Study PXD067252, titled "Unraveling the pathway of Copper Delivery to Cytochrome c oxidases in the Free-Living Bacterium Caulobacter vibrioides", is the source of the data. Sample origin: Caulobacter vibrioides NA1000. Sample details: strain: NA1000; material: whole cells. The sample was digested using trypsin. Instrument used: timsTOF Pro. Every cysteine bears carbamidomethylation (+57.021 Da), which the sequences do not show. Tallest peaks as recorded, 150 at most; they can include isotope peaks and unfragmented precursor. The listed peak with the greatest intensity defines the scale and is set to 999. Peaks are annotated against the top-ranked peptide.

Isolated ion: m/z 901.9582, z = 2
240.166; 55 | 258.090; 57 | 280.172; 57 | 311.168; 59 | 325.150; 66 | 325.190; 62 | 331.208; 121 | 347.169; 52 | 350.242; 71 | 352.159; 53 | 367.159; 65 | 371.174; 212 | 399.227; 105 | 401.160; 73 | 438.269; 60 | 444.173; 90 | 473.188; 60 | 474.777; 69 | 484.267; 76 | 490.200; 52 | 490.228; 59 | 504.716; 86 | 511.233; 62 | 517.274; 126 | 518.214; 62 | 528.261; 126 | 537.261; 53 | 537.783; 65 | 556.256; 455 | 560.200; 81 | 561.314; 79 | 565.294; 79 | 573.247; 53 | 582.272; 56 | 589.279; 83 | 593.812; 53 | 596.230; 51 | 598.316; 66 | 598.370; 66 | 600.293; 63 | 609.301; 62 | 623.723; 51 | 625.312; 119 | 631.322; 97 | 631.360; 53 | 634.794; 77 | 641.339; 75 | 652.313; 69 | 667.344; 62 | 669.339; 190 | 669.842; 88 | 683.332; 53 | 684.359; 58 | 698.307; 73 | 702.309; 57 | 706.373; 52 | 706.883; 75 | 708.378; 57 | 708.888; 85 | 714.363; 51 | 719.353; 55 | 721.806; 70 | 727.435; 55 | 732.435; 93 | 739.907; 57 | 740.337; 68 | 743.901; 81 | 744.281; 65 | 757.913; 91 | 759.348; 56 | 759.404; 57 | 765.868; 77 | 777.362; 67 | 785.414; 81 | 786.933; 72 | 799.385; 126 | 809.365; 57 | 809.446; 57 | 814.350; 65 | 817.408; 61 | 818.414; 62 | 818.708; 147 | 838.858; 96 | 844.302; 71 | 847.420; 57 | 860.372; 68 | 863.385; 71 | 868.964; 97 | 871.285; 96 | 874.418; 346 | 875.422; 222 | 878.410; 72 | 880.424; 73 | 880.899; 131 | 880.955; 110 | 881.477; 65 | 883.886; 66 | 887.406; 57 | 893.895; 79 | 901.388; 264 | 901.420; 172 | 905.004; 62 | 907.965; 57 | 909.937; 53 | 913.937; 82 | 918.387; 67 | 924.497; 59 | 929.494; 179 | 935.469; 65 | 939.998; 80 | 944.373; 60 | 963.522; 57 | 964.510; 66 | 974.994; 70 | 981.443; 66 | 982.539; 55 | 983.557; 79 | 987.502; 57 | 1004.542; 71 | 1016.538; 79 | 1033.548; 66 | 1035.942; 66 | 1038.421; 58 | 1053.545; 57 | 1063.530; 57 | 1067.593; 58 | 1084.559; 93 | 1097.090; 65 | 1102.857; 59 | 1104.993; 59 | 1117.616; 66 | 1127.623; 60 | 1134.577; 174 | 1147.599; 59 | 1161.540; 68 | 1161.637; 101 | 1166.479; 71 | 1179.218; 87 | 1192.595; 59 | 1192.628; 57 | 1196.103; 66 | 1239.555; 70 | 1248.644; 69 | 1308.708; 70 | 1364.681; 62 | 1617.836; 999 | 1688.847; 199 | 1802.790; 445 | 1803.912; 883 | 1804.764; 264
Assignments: 331.208 -> y3 +VGR, 517.274 -> y5 +DA, 759.404 -> y7 +EI, 874.418 -> y8 +D, 987.502 -> y9 +I, 1134.577 -> y10 +F, 1617.836 -> y14, 1688.847 -> y15 +A, 556.256 -> b5, 669.339 -> b6 +I, 929.494 -> b8 +FI, 652.313 -> b6-NH3, 799.385 -> b7-NH3, 528.261 -> a5, 371.174 -> int PCI, 473.188 -> int DEID, 875.422 -> y8 13C
Top candidate: NAPCIIFIDEIDAVGR
Probability correct: 90%
PTMs: only the fixed ones | Monoisotopic mass: 1801.9033 Da | Share of listed intensity explained: 25% | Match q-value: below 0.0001 | Observed mass: 1801.902 Da